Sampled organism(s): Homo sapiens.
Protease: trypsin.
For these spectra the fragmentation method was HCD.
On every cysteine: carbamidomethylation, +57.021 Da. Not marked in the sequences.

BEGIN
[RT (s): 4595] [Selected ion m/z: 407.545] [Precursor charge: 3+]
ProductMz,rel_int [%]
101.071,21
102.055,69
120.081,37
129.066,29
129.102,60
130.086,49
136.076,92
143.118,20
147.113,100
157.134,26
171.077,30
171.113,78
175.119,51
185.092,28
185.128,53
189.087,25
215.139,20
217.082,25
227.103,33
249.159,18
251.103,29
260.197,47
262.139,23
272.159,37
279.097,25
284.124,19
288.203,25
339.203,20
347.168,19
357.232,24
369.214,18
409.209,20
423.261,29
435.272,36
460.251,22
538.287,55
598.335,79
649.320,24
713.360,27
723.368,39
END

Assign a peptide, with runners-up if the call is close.
IASPEGQDYLK
P(correct): 99%
Other possibilities: none close

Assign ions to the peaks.
Imm-Q at 101.071, Imm-E at 102.055, y1-H2O at 129.102, y1-NH3 at 130.086, Imm-Y at 136.076, y1 at 147.113, a2 at 157.134, b2 at 185.128, y2 at 260.197, b3 at 272.159, int(PEG) at 284.124, b4 at 369.214, y3 at 423.261, y4 at 538.287, y5-NH3 at 649.320, y6 at 723.368